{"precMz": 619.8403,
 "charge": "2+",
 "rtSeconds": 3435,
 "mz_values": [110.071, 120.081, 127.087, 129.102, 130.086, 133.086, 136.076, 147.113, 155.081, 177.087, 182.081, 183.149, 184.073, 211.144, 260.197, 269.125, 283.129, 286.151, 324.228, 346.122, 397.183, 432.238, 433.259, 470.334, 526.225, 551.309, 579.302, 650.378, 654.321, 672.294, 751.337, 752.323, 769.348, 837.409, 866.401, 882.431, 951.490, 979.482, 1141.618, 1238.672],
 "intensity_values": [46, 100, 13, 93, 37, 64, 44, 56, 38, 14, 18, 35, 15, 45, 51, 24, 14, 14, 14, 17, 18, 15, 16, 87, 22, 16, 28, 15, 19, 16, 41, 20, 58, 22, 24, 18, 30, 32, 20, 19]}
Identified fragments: 147.11 = y1, 260.20 = y2, 470.33 = y4, 1141.62 = y10, 155.08 = b2, 269.13 = b3, 397.18 = b4, 526.23 = b5, 654.32 = b6, 769.35 = b7, 866.40 = b8, 979.48 = b9, 129.10 = y1-H2O, 130.09 = y1-NH3, 751.34 = b7-H2O, 752.32 = b7-NH3, 127.09 = a2, 951.49 = a9, 1238.67 = precursor, 183.15 = int(PL-CO), 211.14 = int(PL), 324.23 = int(PLL)
Top hit: PGNQEKDPLLK (99%)
Monoisotopic mass: 1237.6667 Da
Error: -0.5 ppm
Backbone bonds with an ion: 10 of 10
Protein match: Transmembrane glycoprotein NMB (GPNMB, Q14956)
Position in protein: 554-564
Precursor neutral mass: 1237.666 Da
Order taken from the database: none

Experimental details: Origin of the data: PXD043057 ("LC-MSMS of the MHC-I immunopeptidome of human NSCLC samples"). Sample origin: Homo sapiens. Experimental condition: material: lung tumor tissue; clinical group: non-small cell lung carcinoma; extract: MHC class I immunoprecipitation (W6/32), eluted peptides. Enzyme: none (no digestion step). Source instrument: orbitrap.